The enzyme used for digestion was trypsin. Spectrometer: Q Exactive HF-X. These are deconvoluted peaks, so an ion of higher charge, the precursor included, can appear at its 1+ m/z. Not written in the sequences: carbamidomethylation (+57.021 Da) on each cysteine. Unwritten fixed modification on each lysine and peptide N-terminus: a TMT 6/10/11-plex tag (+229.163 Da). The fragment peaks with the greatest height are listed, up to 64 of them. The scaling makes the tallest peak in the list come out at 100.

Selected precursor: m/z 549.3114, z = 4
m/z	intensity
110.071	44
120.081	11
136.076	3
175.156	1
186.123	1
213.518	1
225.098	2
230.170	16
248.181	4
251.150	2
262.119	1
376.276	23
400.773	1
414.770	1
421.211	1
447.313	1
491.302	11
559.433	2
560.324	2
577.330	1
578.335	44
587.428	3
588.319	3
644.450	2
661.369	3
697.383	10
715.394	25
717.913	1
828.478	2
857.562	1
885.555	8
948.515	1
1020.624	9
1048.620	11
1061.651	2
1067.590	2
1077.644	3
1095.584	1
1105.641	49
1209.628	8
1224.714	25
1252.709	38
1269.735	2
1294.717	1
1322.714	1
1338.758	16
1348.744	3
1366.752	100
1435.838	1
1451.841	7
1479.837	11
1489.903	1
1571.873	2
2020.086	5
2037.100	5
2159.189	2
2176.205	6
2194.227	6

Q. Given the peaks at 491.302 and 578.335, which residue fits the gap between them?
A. Gap of 87.033 observed, consistent with residue mass 87.032 for serine (S).

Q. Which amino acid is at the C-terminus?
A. Lysine, written K.

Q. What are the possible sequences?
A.
1) KGPSGYGFNLHSDK [very strong, 99%]

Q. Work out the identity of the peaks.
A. b9 = 1366.752 | b7 = 1105.641 | y3 = 578.335 | imm(H) = 110.071 | b8 = 1252.709 | a8 = 1224.714 | y4 = 715.394 | y1 = 376.276 | tag ion = 230.170 | a9 = 1338.758 | y2 = 491.302 | b6 = 1048.620 | b10 = 1479.837 | imm(F) = 120.081 | y4-18 = 697.383 | a6 = 1020.624 | b5 = 885.555 | a10 = 1451.841 | prec = 2194.227 | b1 = 587.428 | a7 = 1077.644 | imm(Y) = 136.076 | b9-18 = 1348.744 | b2 = 644.450 | a1 = 559.433 | int(LH) = 251.150 | int(HS) = 225.098 | y3-18 = 560.324 | y5 = 828.478 | b4(2+) = 414.770 | a5 = 857.562 | int(FN) = 262.119

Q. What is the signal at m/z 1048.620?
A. Identity of m/z 1048.620: b6 - the first 6 residues (KGPSGY), charge 1+.

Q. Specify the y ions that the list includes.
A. y1, y2, y3, y4 and y5.

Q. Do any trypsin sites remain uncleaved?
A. Cleavage was missed after K1, for a total of 1.

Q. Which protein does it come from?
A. Na(+)/H(+) exchange regulatory cofactor NHE-RF1 (NHERF1, O14745), residues 159 to 172.